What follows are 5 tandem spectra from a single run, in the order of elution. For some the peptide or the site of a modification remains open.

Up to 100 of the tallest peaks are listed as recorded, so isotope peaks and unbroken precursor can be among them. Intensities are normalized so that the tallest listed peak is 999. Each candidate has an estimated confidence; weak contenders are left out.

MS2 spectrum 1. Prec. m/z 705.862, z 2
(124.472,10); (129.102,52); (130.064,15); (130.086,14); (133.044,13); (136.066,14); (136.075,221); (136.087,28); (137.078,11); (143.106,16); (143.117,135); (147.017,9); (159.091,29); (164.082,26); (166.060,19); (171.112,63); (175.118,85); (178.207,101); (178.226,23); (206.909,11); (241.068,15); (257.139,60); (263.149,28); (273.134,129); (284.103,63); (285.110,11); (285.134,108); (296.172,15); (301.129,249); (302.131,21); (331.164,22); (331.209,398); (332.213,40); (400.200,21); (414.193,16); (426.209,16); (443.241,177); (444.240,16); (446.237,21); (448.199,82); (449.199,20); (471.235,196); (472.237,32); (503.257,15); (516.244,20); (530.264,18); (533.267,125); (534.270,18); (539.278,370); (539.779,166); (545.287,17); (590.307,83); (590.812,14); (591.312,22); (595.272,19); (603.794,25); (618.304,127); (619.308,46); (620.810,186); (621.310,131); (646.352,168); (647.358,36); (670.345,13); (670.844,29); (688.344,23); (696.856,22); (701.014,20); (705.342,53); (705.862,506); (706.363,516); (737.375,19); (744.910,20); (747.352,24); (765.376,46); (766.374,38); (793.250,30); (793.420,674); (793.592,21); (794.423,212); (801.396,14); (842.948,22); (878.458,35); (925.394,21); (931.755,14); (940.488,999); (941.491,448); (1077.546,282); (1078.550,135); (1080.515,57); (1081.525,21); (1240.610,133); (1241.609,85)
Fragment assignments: 175.118 [y1 +R]; 331.209 [y3 +GV]; 446.237 [y4 +D]; 533.267 [y5 +S]; 646.352 [y6 +I]; 793.420 [y7 +F]; 940.488 [y8 +F]; 1077.546 [y9 +H]; 539.278 [y9++]; 1240.610 [y10 +Y]; 620.810 [y10++]; 670.345 [y11++ +V]; 171.112 [b2 +AV]; 471.235 [b4 +YH]; 618.304 [b5 +F]; 765.376 [b6 +F]; 878.458 [b7 +I]; 1080.515 [b9 +SD]; 516.244 [y5-NH3]; 143.117 [a2]; 443.241 [a4]; 590.307 [a5]; 737.375 [a6]; 696.856 [precursor-H2O++]; 705.862 [precursor++]; 257.139 [HF-CO internal]; 273.134 [YH-CO internal]; 285.134 [HF internal]; 301.129 [YH internal]; 400.200 [VYH internal]; 448.199 [YHF internal]; 545.287 [HFFI internal]; 136.075 [Y immonium]; 137.078 [Y immonium M+1]; 302.131 [YH internal M+1]; 332.213 [y3 M+1]; 444.240 [a4 M+1]; 449.199 [YHF internal M+1]; 472.237 [b4 M+1]; 534.270 [y5 M+1]; 539.779 [y9++ M+1]; 591.312 [a5 M+1]; 619.308 [b5 M+1]; 621.310 [y10++ M+1]; 647.358 [y6 M+1]; 706.363 [precursor++ M+1]; 766.374 [b6 M+1]; 794.423 [y7 M+1]; 941.491 [y8 M+1]; 1078.550 [y9 M+1]; 1081.525 [b9 M+1]; 1241.609 [y10 M+1]
Best match: AVYHFFISDGVR (99%)
Modified residues: none | Calculated monoisotopic mass: 1409.7092 Da | Order not fixed by the main ion series: G10-V11

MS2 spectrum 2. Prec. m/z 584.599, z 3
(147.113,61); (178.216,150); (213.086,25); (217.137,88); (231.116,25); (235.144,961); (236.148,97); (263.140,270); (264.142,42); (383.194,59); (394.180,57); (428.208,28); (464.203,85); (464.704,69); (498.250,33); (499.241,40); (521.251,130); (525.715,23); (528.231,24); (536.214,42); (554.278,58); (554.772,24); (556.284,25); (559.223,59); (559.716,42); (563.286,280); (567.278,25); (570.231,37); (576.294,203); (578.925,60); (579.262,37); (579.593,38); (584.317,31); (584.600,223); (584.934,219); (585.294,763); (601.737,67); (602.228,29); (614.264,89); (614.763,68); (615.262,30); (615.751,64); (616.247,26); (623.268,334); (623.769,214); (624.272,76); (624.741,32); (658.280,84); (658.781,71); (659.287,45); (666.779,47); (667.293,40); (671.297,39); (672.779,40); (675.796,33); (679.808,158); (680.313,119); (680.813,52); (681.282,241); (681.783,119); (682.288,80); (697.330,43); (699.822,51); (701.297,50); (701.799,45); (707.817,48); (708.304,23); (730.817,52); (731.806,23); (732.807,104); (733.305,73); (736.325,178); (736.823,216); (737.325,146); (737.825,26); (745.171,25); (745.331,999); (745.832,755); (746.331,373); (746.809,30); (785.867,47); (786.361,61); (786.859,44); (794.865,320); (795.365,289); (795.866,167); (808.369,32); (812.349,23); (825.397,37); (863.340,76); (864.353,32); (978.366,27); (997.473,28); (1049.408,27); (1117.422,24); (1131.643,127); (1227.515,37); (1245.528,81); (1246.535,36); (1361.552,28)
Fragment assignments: 147.113 [y1 +K]; 697.330 [y5]; 825.397 [y6 +Q]; 978.366 [y7 +D(+37.95)]; 1049.408 [y8 +A]; 1245.528 [y10 +PV]; 623.268 [y10++]; 679.808 [y11++ +L]; 745.331 [y12++ +M]; 794.865 [y13++ +V]; 263.140 [b2 +YV]; 394.180 [b3 +M]; 808.369 [y6-NH3]; 1227.515 [y10-H2O]; 614.264 [y10-H2O++]; 671.297 [y11-NH3++]; 736.325 [y12-H2O++]; 736.823 [y12-NH3++]; 785.867 [y13-H2O++]; 235.144 [a2]; 578.925 [precursor-NH3+++]; 584.600 [precursor+++]; 231.116 [VM internal]; 236.148 [a2 M+1]; 264.142 [b2 M+1]; 579.262 [precursor-NH3+++ M+1]; 579.593 [precursor-NH3+++ M+2]; 584.934 [precursor+++ M+1]; 614.763 [y10-H2O++ M+1]; 615.262 [y10-H2O++ M+2]; 623.769 [y10++ M+1]; 624.272 [y10++ M+2]; 680.313 [y11++ M+1]; 680.813 [y11++ M+2]; 737.325 [y12-NH3++ M+1]; 737.825 [y12-NH3++ M+2]; 745.832 [y12++ M+1]; 746.331 [y12++ M+2]; 795.365 [y13++ M+1]; 795.866 [y13++ M+2]; 1246.535 [y10 M+1]
Best match: YVMLPVADQYNC(+57.02)IK with a calcium ion in place of two protons (+37.947 Da) (unlocalised) (90%)

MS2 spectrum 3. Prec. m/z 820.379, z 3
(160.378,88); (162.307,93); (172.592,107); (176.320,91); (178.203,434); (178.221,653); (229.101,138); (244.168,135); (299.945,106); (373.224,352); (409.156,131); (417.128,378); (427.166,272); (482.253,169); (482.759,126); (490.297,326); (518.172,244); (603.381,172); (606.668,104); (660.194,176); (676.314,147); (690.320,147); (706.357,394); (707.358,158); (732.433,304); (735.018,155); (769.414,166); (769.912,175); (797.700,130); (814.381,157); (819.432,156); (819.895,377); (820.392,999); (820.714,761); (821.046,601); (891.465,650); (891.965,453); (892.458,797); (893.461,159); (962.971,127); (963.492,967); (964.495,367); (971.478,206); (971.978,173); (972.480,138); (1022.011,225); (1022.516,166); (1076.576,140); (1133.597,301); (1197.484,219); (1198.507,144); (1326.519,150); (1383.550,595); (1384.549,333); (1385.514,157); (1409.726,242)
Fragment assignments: 490.297 [y4]; 603.381 [y5 +I]; 732.433 [y6 +E]; 892.458 [y7 +C(+57.02)]; 963.492 [y8 +A]; 482.253 [y8++]; 1076.576 [y9 +I]; 1133.597 [y10 +G]; 1409.726 [y12 +FE]; 769.414 [y13++ +K]; 891.465 [y15++ +PF]; 971.478 [y16++ +C(+57.02)]; 1022.011 [y17++ +T]; 735.018 [y18+++ +C(+57.02)]; 417.128 [b3 +C(+39.99)LC(+57.02)]; 518.172 [b4 +T]; 1197.484 [b9]; 1326.519 [b10 +E]; 1383.550 [b11 +G]; 962.971 [y16-NH3++]; 660.194 [b5-H2O]; 229.101 [a2]; 814.381 [precursor-H2O+++]; 373.224 [PFK internal]; 706.357 [PFKFEG internal]; 482.759 [y8++ M+1]; 707.358 [PFKFEG internal M+1]; 769.912 [y13++ M+1]; 891.965 [y15++ M+1]; 893.461 [y7 M+1]; 964.495 [y8 M+1]; 971.978 [y16++ M+1]; 972.480 [y16++ M+2]; 1022.516 [y17++ M+1]; 1384.549 [b11 M+1]
Best match: C(+39.99)LC(+57.02)TC(+57.02)PFKFEGIAC(+57.02)EISKQK (75%)

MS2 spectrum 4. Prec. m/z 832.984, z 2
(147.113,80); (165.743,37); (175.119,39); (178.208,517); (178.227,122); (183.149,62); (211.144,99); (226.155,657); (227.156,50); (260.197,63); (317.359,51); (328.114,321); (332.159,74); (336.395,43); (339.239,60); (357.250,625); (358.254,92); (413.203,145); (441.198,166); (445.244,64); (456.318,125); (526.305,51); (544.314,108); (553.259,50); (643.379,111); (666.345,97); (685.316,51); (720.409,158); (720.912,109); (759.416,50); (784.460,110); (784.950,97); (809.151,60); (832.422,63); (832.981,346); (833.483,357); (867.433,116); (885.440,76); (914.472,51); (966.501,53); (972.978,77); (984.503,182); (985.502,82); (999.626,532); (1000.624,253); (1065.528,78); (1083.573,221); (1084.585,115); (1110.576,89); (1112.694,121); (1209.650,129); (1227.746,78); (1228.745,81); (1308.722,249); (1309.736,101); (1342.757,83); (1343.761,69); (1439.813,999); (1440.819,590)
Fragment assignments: 147.113 [y1 +K]; 260.197 [y2 +L]; 357.250 [y3 +P]; 456.318 [y4 +V]; 999.626 [y9]; 1112.694 [y10 +L]; 1227.746 [y11 +D]; 1342.757 [y12 +D]; 1439.813 [y13 +P]; 720.409 [y13++]; 784.460 [y14++ +K]; 226.155 [b2 +PK]; 553.259 [b5 +PDD]; 666.345 [b6 +L]; 1110.576 [b10]; 1209.650 [b11 +V]; 1308.722 [b12 +V]; 339.239 [y3-H2O]; 832.981 [precursor++]; 183.149 [LP-CO internal]; 211.144 [LP internal]; 328.114 [PDD internal]; 332.159 [PFS internal]; 441.198 [PDDL internal]; 445.244 [LPFS internal]; 544.314 [PFSIV internal]; 643.379 [PFSIVV internal]; 685.316 [PDDLPF internal]; 227.156 [b2 M+1]; 358.254 [y3 M+1]; 720.912 [y13++ M+1]; 833.483 [precursor++ M+1]; 1000.624 [y9 M+1]; 1228.745 [y11 M+1]; 1309.736 [b12 M+1]; 1343.761 [y12 M+1]; 1440.819 [y13 M+1]
Best match: PKPDDLPFSIVVPLK (99%)
Modified residues: none | Calculated monoisotopic mass: 1663.9549 Da | Order not fixed by the main ion series: P7-I10

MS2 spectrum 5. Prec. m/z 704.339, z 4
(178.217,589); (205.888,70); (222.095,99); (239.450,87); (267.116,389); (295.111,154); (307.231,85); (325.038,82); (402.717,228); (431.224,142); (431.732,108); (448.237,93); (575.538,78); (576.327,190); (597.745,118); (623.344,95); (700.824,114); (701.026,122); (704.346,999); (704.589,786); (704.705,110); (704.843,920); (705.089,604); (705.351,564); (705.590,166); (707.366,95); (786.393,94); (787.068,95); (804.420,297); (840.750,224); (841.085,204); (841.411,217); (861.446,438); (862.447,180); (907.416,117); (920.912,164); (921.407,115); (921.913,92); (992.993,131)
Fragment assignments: 448.237 [y3 +IC(+57.02)R]; 576.327 [y4 +K]; 707.366 [y5 +M]; 804.420 [y6 +P]; 402.717 [y6++]; 861.446 [y7 +G]; 431.224 [y7++]; 623.344 [y11++]; 992.993 [y17++]; 786.393 [y21+++]; 840.750 [y22+++ +Y]; 295.111 [b2 +MY]; 920.912 [b16++]; 267.116 [a2]; 841.085 [y22+++ M+1]; 862.447 [y7 M+1]; 921.407 [b16++ M+1]; 921.913 [b16++ M+2]
Best match: MYYSAVDPTKDIFTGLIGPMKIC(+57.02)R, carrying a calcium ion in place of two protons (+37.947 Da) at an undetermined site (40%)

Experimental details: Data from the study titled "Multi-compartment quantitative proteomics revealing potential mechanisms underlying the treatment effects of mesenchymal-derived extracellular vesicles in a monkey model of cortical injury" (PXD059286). The material is from Macaca mulatta. Aged female rhesus monkeys received a cortical injury to the hand area of primary motor cortex and were given intravenous vehicle (PBS) or mesenchymal stromal cell-derived extracellular vesicles; brain tissue, CSF and plasma proteomes were profiled over time. These runs are depleted plasma collected 14 days after injury, before the second infusion, from six monkeys. Conditions of this sample: material: depleted plasma; health: cortical injury of primary motor cortex; time: 14 days after injury (before second infusion). Peptides were generated by digestion with trypsin. Instrument: Orbitrap Fusion Lumos (fragmentation by HCD).